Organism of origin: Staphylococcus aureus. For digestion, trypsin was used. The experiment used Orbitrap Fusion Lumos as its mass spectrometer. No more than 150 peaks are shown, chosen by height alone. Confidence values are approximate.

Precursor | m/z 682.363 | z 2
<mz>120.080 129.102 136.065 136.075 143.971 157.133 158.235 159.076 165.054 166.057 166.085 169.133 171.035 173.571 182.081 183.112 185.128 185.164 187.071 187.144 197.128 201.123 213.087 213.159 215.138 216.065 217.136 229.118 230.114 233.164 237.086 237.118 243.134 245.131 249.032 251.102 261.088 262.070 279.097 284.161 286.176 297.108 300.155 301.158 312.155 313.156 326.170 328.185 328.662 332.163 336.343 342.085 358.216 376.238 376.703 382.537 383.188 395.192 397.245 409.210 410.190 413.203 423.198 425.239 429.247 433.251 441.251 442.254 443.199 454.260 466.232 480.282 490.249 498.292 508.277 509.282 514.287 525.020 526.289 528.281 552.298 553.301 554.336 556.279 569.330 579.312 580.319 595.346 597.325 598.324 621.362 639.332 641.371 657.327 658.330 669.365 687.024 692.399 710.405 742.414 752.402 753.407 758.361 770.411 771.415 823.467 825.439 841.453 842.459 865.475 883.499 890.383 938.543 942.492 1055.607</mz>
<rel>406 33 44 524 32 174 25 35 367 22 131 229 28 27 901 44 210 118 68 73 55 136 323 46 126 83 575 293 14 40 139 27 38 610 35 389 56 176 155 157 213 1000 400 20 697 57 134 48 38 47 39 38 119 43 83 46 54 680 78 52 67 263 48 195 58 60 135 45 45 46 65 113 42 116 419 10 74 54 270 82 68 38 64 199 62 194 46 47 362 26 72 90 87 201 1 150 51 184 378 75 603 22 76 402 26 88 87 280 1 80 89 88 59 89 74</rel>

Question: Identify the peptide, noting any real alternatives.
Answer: IMLPDVTIALDY (prob. 98%)

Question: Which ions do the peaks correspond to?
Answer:
mz,ion
136.075,Imm-Y
182.081,y(1)
217.136,a(2)
245.131,b(2)
279.097,y(2)-H2O
286.176,int(TIA)
297.108,y(2)
300.155,int(ALD)
301.158,int(ALD) M+1
312.155,int(PDV)
313.156,int(PDV) M+1
326.170,int(LPD)
358.216,b(3)
410.190,y(3)
413.203,int(PDVT)
425.239,int(LPDV)
526.289,int(PDVTI)
597.325,int(PDVTIA)
598.324,int(PDVTIA) M+1
641.371,a(6)
669.365,b(6)
742.414,a(7)
752.402,b(7)-H2O
753.407,b(7)-H2O M+1
770.411,b(7)
771.415,b(7) M+1
883.499,b(8)

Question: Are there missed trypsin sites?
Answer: None.